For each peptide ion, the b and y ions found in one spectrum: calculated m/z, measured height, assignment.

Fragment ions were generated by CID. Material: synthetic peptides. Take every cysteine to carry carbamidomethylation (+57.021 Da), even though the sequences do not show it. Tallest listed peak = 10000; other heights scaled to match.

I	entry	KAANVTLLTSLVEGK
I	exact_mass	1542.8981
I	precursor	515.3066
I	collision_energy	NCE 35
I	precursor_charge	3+
Mass, Intensity, assignment
959.577, 444, y9+
912.551, 444, b9+
846.493, 2666, y8+
811.504, 2000, b8+
733.409, 9331, y7+
708.409, 222, y14++
699.404, 4221, b14++
698.420, 5776, b7+
672.890, 4443, y13++
670.893, 3555, b13++
632.361, 6221, y6+
606.372, 3777, b12++
585.336, 2222, b6+
556.837, 6665, b11++
545.329, 3999, y5+
530.816, 444, y10++
500.295, 2444, b10++
484.288, 2000, b5+
480.292, 1777, y9++
456.779, 7109, b9++
432.245, 10000, y4+
423.750, 3777, y8++
406.255, 7554, b8++
385.219, 444, b4+
367.208, 2888, y7++
349.713, 1555, b7++
333.177, 3333, y3+
316.684, 667, y6++
293.171, 1555, b6++
204.134, 2666, y2+

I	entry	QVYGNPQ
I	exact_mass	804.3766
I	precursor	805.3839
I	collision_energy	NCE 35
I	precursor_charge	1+
Mass, Intensity, assignment
677.325, 200, y6+
659.315, 1200, b6+
578.257, 3601, y5+
562.262, 10000, b5+
415.194, 600, y4+
391.198, 200, b3+
358.172, 500, y3+
244.129, 3999, y2+

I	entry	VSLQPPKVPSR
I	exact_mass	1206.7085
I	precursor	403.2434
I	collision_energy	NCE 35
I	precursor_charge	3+
Mass, Intensity, assignment
780.473, 200, y7+
554.827, 6001, y10++
511.311, 10000, y9++
454.769, 1000, y8++
428.250, 200, b4+
390.740, 1300, y7++
359.204, 200, y3+
187.108, 900, b2+

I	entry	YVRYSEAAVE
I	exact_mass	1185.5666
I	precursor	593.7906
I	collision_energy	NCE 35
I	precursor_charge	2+
Mass, Intensity, assignment
1039.521, 3401, b9+
940.452, 4700, b8+
924.442, 400, y8+
869.415, 700, b7+
798.378, 500, b6+
768.341, 300, y7+
669.336, 200, b5+
582.303, 300, b4+
520.264, 10000, b9++
518.246, 600, y5+
512.259, 200, y9++
470.730, 3799, b8++
435.211, 200, b7++
419.240, 400, b3+
399.693, 100, b6++
389.203, 400, y4+
318.166, 300, y3+
247.129, 1400, y2+

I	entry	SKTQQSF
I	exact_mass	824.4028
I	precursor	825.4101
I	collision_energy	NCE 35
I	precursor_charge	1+
Mass, Intensity, assignment
738.378, 1100, y6+
660.331, 10000, b6+
610.283, 5498, y5+
573.299, 8101, b5+
509.235, 1801, y4+
445.241, 7998, b4+
381.177, 3501, y3+
317.182, 1000, b3+
253.118, 800, y2+

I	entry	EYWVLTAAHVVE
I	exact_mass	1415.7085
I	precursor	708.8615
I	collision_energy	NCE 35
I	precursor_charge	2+
Mass, Intensity, assignment
1269.663, 2700, b11+
1170.594, 3799, b10+
1124.610, 500, y10+
1071.526, 800, b9+
938.531, 800, y9+
934.467, 500, b8+
863.430, 500, b7+
839.462, 1801, y8+
792.393, 700, b6+
726.378, 1400, y7+
691.345, 3899, b5+
644.340, 800, y11++
635.335, 10000, b11++
625.330, 1700, y6+
585.801, 4199, b10++
578.261, 1801, b4+
562.809, 1100, y10++
554.293, 1000, y5+
536.267, 1100, b9++
483.256, 900, y4+
479.193, 500, b3+
469.769, 500, y9++
420.235, 300, y8++
346.197, 200, y3+
247.129, 600, y2+

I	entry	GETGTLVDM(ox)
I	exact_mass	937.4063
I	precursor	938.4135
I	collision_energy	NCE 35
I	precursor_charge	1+
Mass, Intensity, assignment
773.368, 8184, b8+
752.349, 6362, y7+
658.341, 10000, b7+
651.302, 1818, y6+
594.280, 909, y5+
559.272, 4092, b6+
493.233, 2273, y4+
380.149, 1136, y3+
281.080, 454, y2+

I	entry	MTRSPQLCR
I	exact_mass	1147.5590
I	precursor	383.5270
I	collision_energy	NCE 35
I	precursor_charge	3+
Mass, Intensity, assignment
509.267, 10000, y8++
476.229, 300, b4+
458.743, 2600, y7++
448.234, 1400, y3+
407.716, 300, b7++
351.174, 800, b6++
337.176, 500, y5++
335.150, 500, y2+
287.144, 200, b5++
233.095, 200, b2+
224.620, 100, y3++

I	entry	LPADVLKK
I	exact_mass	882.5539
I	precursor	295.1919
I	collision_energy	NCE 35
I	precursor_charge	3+
Mass, Intensity, assignment
496.277, 400, b5+
397.208, 1600, b4+
388.292, 400, y3+
385.742, 10000, y7++
337.216, 5400, y6++
275.208, 400, y2+
244.184, 4399, y4++
211.144, 600, b2+
147.113, 600, y1+

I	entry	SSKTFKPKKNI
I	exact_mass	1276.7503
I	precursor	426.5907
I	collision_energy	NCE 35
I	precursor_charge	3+
Mass, Intensity, assignment
904.525, 294, b8+
679.377, 1177, b6+
599.388, 5000, y5+
595.866, 1765, y10++
573.835, 5293, b10++
552.350, 10000, y9++
551.282, 1471, b5+
516.814, 4412, b9++
502.335, 1177, y4+
488.303, 7354, y8++
452.766, 883, b8++
437.779, 883, y7++
404.214, 6763, b4+
388.719, 9116, b7++
374.240, 588, y3+
364.245, 2646, y6++
340.192, 1177, b6++
303.166, 883, b3+
300.197, 6177, y5++
276.145, 294, b5++
246.145, 588, y2+
175.071, 883, b2+

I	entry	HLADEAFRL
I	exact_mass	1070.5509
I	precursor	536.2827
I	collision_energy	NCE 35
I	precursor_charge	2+
Mass, Intensity, assignment
934.499, 1801, y8+
821.415, 10000, y7+
784.362, 400, b7+
750.378, 1300, y6+
637.294, 300, b6+
635.351, 1801, y5+
566.257, 400, b5+
506.309, 1000, y4+
470.735, 1400, b8++
467.753, 200, y8++
437.214, 1700, b4+
435.271, 500, y3+
322.187, 300, b3+
288.203, 300, y2+
251.150, 4099, b2+
219.111, 300, b4++

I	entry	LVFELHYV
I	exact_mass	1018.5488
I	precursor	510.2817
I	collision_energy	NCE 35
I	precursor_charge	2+
Mass, Intensity, assignment
906.472, 200, y7+
902.477, 200, b7+
807.404, 10000, y6+
739.414, 300, b6+
660.335, 800, y5+
602.355, 200, b5+
531.293, 600, y4+
489.271, 800, b4+
453.740, 300, y7++
451.742, 1000, b7++
418.208, 400, y3+
404.205, 1400, y6++
360.228, 300, b3+
281.150, 200, y2+
213.160, 2600, b2+

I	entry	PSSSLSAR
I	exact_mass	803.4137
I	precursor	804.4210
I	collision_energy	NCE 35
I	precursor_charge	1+
Mass, Intensity, assignment
707.368, 4707, y7+
630.309, 7354, b7+
620.336, 10000, y6+
559.272, 6030, b6+
533.304, 7939, y5+
472.240, 7939, b5+
446.272, 9116, y4+
359.156, 4707, b4+
333.188, 3677, y3+
272.124, 3235, b3+
246.156, 1912, y2+

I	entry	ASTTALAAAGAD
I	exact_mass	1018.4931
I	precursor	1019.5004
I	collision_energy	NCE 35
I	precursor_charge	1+
Mass, Intensity, assignment
886.463, 10000, b11+
861.431, 100, y10+
815.426, 4900, b10+
758.404, 4600, b9+
687.367, 2600, b8+
659.336, 500, y8+
616.330, 1200, b7+
588.299, 400, y7+
545.293, 500, b6+
475.215, 200, y6+
361.172, 100, b4+